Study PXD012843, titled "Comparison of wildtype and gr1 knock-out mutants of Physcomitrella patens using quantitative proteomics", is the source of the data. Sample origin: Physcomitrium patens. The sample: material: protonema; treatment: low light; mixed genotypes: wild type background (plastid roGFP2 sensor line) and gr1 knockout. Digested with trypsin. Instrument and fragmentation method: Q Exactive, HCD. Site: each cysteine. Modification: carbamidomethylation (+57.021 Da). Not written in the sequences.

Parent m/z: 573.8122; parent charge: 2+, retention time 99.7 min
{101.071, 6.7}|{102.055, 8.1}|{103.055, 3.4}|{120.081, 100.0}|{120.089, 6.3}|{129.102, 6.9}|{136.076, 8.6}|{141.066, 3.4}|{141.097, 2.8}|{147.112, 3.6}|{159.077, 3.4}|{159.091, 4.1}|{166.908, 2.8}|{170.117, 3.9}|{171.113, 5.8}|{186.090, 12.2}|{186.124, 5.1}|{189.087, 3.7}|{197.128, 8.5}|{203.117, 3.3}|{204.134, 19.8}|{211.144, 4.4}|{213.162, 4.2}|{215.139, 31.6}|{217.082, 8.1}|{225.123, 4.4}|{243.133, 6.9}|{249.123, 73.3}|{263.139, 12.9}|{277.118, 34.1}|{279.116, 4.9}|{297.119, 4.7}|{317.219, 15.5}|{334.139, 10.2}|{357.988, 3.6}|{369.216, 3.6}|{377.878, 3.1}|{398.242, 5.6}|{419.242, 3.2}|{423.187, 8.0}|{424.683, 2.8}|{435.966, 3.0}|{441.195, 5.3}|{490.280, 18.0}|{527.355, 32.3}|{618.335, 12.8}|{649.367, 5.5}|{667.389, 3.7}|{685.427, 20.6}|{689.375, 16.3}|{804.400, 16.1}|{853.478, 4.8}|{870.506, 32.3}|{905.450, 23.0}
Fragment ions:
m/z 101.071: immonium Q
m/z 102.055: immonium E
m/z 120.081: immonium F
m/z 129.102: y1-H2O+
m/z 141.066: internal GT-H2O
m/z 147.112: y1+
m/z 159.077: internal GT
m/z 171.113: internal LG
m/z 186.124: y2-H2O+
m/z 204.134: y2+
m/z 211.144: internal PL
m/z 249.123: a2+
m/z 277.118: b2+
m/z 317.219: y3+
m/z 334.139: b3+
m/z 369.216: internal GTPL
m/z 398.242: y8-H2O++
m/z 527.355: y5+
m/z 685.427: y7+
m/z 853.478: y9-NH3+
m/z 870.506: y9+
Ranking:
#1 FEGQGTPLLGK (near certain)
Error: +1.5 ppm; Bond coverage: 7 of 10; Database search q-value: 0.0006; Precursor neutral mass: 1145.610 Da